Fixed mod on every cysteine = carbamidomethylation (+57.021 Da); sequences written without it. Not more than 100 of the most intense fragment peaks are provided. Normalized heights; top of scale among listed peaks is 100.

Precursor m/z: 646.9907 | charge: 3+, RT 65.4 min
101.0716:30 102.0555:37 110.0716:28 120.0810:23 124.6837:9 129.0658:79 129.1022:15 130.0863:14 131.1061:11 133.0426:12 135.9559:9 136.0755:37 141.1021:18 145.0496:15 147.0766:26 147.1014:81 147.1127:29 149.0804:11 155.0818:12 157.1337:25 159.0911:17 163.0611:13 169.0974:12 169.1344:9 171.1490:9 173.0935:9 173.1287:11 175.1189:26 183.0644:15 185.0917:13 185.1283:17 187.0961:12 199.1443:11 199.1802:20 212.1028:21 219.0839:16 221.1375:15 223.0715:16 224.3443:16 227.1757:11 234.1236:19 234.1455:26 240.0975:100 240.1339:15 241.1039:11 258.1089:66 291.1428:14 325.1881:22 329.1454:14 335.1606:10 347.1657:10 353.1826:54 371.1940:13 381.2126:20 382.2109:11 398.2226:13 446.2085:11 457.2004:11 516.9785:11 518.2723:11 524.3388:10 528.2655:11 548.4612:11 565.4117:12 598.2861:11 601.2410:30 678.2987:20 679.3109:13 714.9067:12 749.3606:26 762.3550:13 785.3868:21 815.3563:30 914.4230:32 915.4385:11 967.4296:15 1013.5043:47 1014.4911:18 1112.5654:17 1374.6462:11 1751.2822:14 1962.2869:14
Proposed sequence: EQLAGAEQVVVHCHFSK
Probability correct: 99%
Not ruled out: none
Mods: only the fixed ones
Molecular formula: C84H131N25O26S
Monoisotopic mass: 1937.9418 Da
Matched intensity: 40%
Backbone bonds with an ion: 12 of 16
Protein match: Arsenate reductase (ACR2.2, A8IUB5)
Protein positions: 73-89
Organism: Chlamydomonas reinhardtii
Order not shown by the fragments: E1-Q2, G5-Q8
Assigned peaks: b2-H2O 240.0975, b2 258.1089, b3-H2O 353.1826, y8 1013.5043, a1 102.0555, y7 914.4230, imm(Q) 101.0716, y6 815.3563, y1 147.1127, imm(H) 110.0716, y2 234.1455, y13++ 749.3606, imm(F) 120.0810, y3 381.2126, y5 678.2987, y9 1112.5654, y1-H2O 129.1022, AEQ internal 329.1454, y1-NH3 130.0863, b3 371.1940, imm(C(cam)) 133.0426, y4 518.2723

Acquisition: The sample material stems from Chlamydomonas reinhardtii. Conditions of this sample: strain: 21gr (CC-1690, mt+); genotype: wild type; material: cilia. Proteins were proteolysed with trypsin. The measurements used Q Exactive HF as the mass spectrometer and HCD for fragmentation.